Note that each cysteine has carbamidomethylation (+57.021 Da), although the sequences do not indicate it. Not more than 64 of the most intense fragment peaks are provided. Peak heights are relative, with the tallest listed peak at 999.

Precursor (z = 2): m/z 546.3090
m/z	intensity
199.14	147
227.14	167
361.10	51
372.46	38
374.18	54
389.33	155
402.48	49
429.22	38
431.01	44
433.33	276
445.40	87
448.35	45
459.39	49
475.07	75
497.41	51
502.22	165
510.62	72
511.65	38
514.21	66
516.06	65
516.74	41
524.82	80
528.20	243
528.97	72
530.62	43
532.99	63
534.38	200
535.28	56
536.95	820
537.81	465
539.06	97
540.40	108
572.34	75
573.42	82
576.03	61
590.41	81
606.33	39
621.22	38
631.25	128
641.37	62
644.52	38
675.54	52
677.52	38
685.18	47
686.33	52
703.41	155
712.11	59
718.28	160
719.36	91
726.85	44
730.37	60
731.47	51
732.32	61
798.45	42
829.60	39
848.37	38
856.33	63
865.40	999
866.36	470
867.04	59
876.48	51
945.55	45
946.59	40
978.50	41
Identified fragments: a2 at 199.14, b2 at 227.14, b3 at 374.18, y3 at 389.33, y7^2+ or a4 at 433.33, y4 at 502.22, prec-18^2+ at 536.95, b5-18 at 572.34, b5 at 590.41, y5 at 631.25, b6 at 703.41, y6 at 718.28, y6 isotope at 719.36, y7-17 at 848.37, y7 at 865.40, y7 isotope at 866.36, b8 at 945.55, y8 at 978.50
What it could be:
  LIFSEINQK [firm]
Formula: C50H82N12O15
Bond coverage: 7 of 8
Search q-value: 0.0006
Protein match: ERBB-3 BINDING PROTEIN 1 (KP509_06G082300, A0A8T2UPR5)
Residues: 263-271
Species: Ceratopteris richardii
Order not fixed by the main ion series: N7-Q8

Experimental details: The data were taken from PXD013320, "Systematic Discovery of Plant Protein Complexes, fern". Organism: Ceratopteris richardii. Recorded for this sample: run type: fraction series; material: frond extract; extract: native extract, size exclusion chromatography. Digestion: trypsin. Mass spectrometer used: Orbitrap Fusion. Fragments were measured at unit resolution, so match them within 0.5 m/z.